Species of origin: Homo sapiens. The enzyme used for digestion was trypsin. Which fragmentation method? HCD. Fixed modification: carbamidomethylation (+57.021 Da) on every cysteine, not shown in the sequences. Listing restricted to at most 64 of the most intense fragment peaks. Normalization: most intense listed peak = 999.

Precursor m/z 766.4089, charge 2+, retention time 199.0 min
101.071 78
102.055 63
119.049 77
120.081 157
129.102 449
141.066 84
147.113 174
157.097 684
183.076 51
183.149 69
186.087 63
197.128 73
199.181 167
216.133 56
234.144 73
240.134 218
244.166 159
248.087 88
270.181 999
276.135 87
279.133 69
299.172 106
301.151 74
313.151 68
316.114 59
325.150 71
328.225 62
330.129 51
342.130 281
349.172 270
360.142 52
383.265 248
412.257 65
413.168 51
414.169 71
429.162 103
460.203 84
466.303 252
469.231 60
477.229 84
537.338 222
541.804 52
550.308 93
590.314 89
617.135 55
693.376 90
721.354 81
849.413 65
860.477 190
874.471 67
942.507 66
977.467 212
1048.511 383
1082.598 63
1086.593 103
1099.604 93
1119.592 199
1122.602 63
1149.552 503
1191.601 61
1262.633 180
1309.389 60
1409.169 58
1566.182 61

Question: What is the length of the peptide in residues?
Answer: Number of residues: 13.

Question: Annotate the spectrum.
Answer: 147.113 is y1 | 234.144 is y2 | 349.172 is y3 | 477.229 is y4 | 590.314 is y5 | 721.354 is y6 | 849.413 is y7 | 977.467 is y8 | 1048.511 is y9 | 1149.552 is y10 | 1262.633 is y11 | 157.097 is b1 | 270.181 is b2 | 383.265 is b3 | 942.507 is b8 | 216.133 is y2-H2O | 460.203 is y4-NH3 | 466.303 is b4-H2O | 537.338 is b5-H2O | 129.102 is a1 | 301.151 is internal TAQ | 328.225 is internal LLT | 101.071 is immonium Q

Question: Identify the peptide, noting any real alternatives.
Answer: (carb)-LLLTAQQMLQDSK 99%

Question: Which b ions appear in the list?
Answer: b1, b2, b3 and b8.

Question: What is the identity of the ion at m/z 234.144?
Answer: The signal at m/z 234.144 corresponds to y2, namely the last 2 residues (SK), charge 1+.

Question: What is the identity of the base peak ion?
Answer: The ion at m/z 270.181 is b2, corresponding to the first 2 residues (LL), charge 1+.